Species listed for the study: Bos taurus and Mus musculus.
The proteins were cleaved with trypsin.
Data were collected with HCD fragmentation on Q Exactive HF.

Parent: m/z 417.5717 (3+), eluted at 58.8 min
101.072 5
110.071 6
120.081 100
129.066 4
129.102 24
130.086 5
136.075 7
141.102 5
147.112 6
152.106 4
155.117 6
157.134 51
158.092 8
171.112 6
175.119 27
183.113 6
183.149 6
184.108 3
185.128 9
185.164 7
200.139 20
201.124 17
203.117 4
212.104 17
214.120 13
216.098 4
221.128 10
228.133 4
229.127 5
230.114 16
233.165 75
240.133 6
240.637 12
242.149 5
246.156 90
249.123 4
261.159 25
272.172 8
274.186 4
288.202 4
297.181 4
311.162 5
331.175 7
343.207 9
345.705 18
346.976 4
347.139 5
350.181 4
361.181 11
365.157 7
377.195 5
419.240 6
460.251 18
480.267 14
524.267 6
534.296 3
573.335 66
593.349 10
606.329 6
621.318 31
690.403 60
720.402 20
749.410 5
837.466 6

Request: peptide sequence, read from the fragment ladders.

Converting the precursor at m/z 417.5717 (3+) to neutral mass gives 1249.693 Da.

y series, C-terminal end first, starting from the mass of water plus a proton (19.018):
y1 175.119: +156.101 = R
y2 272.172: +97.053 = P
y3 343.207: +71.035 = A
y4 480.267: +137.060 = H
y5 593.349: +113.082 = L/I
y6 690.403: +97.054 = P
y7 837.466: +147.063 = F
The last y ion falls 413.23 short of MH+, which corresponds to an unassigned stretch

b ions, from the N-terminus, starting at a proton (1.007):
b2 185.128: +184.121 = a gap (could be A + L/I, in either order)
b3 242.149: +57.021 = G

Given the precursor mass, the b ion at 242.149 and the y ion at 837.466 break bonds that are 172.09 apart: a gap (could be A + T, in either order)

So far the sequence reads [gap 184.121]G[gap 172.09]FPLHAPR, with masses in place of the unread parts. Leu and Ile weigh the same, so both are written L.

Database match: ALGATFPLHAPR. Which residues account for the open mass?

AL accounts for the 184.121 gap (calc. 184.121).
AT accounts for the 172.09 gap (calc. 172.085).
The peptide's calculated mass is 1249.693 Da.

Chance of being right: 0.99
Peak annotations: 110.071 imm(H) | 120.081 imm(F) | 157.134 a2 | 158.092 y1-NH3 | 175.119 y1 | 185.128 b2 | 212.104 GAT-H2O internal | 230.114 GAT internal | 240.637 y4²⁺ | 242.149 b3 | 272.172 y2 | 297.181 y5²⁺ | 343.207 y3 | 345.705 y6²⁺ | 419.240 y7²⁺ | 480.267 y4 | 593.349 y5 | 690.403 y6 | 837.466 y7